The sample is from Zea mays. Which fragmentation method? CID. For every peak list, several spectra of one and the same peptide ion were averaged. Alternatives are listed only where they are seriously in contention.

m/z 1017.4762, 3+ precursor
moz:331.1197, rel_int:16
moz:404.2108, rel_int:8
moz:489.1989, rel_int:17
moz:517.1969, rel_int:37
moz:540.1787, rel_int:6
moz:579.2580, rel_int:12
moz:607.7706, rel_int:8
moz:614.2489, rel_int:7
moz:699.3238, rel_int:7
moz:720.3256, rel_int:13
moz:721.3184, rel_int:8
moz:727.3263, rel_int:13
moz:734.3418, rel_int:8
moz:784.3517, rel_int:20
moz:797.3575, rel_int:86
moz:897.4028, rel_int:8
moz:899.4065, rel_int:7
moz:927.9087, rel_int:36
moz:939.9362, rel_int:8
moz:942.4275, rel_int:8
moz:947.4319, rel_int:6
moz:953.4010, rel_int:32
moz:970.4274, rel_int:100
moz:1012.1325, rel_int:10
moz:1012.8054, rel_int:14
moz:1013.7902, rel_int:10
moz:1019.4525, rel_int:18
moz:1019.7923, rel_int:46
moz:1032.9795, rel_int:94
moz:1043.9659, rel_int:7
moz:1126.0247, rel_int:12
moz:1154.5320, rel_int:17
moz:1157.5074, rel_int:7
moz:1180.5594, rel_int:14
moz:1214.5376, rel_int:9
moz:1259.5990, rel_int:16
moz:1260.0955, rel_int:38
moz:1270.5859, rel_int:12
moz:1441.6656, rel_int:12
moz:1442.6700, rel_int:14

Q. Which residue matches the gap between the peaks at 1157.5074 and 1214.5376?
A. The gap comes to 57.0302. The residue that fits is glycine (G), residue mass 57.0215.

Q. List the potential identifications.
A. DTNWPLGW(ox)PIGGFPGPQGPYYC(cam)GIGAEK, 95%

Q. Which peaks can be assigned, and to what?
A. 331.1197 [b3], 404.2108 [y4], 489.1989 [a4], 517.1969 [b4], 579.2580 [y10²⁺], 607.7706 [y11²⁺], 614.2489 [b5], 720.3256 [y13²⁺], 727.3263 [b6], 734.3418 [y7], 784.3517 [b7], 797.3575 [y15²⁺], 897.4028 [y8], 899.4065 [y17²⁺], 927.9087 [y18²⁺], 1032.9795 [y20²⁺], 1157.5074 [y10], 1214.5376 [y11]

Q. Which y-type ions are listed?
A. y4, y7, y8, y10, y11, y13, y15, y17, y18 and y20.

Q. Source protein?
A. Glutamine synthetase root isozyme 3 (GLN4, P38561), residues 138 to 165; it is shared, with other genes numbering 1.

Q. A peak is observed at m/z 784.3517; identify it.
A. The ion at m/z 784.3517 is b7, corresponding to the first 7 residues (DTNWPLG), charge 1+.